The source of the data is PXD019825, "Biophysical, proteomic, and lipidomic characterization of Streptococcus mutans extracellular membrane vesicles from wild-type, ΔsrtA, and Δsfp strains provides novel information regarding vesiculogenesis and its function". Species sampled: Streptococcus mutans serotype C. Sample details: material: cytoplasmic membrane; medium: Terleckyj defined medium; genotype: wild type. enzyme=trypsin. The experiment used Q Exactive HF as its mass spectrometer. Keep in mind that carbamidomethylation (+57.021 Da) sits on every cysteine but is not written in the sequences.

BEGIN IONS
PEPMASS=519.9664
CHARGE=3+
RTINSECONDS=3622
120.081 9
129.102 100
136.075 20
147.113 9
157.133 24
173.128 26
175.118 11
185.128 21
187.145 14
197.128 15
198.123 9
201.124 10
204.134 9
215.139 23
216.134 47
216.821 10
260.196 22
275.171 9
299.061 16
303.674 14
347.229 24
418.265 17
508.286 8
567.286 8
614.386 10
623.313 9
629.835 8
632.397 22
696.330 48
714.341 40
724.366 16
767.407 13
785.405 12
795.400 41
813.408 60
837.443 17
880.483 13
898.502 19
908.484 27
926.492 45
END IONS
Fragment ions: y2+ +KI = 260.196, y3+ +S = 347.229, y4+ +A = 418.265, y6+ +LT = 632.397, b6+ = 714.341, b7+ +V = 813.408, b8+ +L = 926.492, y4-NH3++ = 201.124, y6-H2O+ = 614.386, b5-H2O+ = 567.286, b6-H2O+ = 696.330, b7-H2O+ = 795.400, b8-H2O+ = 908.484, a2+ = 215.139, a8+ = 898.502, internal SK-H2O = 198.123, internal SK = 216.134
Match: EIERGEVLLTASKI
Match probability: 90%
Could also be: none
Modifications: none
Molecular formula: C68H120N18O23
Calculated mass: 1556.8774 Da
Precursor error: -0.0 ppm
Explained intensity: 54%
Cleavages seen: 6 of 13
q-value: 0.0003
Neutral mass: 1556.877 Da
Order not shown by the fragments: E1-E6, L9-T10, K13-I14